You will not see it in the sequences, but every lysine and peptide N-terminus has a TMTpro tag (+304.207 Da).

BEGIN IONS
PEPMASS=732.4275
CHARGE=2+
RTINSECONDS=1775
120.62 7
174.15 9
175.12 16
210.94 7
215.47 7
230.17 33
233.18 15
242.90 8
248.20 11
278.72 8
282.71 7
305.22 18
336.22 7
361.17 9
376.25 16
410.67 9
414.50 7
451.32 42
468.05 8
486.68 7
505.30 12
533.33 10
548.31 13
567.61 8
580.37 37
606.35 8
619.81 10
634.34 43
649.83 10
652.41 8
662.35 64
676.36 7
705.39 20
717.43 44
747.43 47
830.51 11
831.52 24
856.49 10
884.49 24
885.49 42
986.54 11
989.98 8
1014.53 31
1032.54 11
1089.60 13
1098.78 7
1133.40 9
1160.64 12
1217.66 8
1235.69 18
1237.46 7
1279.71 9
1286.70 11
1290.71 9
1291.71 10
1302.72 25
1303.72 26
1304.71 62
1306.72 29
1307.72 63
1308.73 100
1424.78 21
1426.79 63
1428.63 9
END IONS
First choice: AEELHEK [very strong]
Modified residues: only the fixed ones
Elemental formula: C52[13C]14H108N12[15N]4O20
Precursor mass error: +8.7 ppm
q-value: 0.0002
Protein match: Tyrosine-protein phosphatase non-receptor type 5 (Ptpn5, P54830)
Protein positions: 263-269
Precursor neutral mass: 1462.840 Da
Residues the ladder does not order: none
Fragment matches: intact tag 305.22; b1 376.25; y1 451.32; b2 505.30; y2 580.37; a3 606.35; b3 634.34; y3 717.43; b4 747.43; y4 830.51; a5 856.49; b5 884.49

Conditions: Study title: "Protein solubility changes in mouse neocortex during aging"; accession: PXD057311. The specimen is from Mus musculus. Sample conditions: run type: fraction series; material: neocortex; fraction: basic pH fraction 42. Proteolysis: trypsin. MS instrument: Orbitrap Exploris 480 | fragmentation: HCD.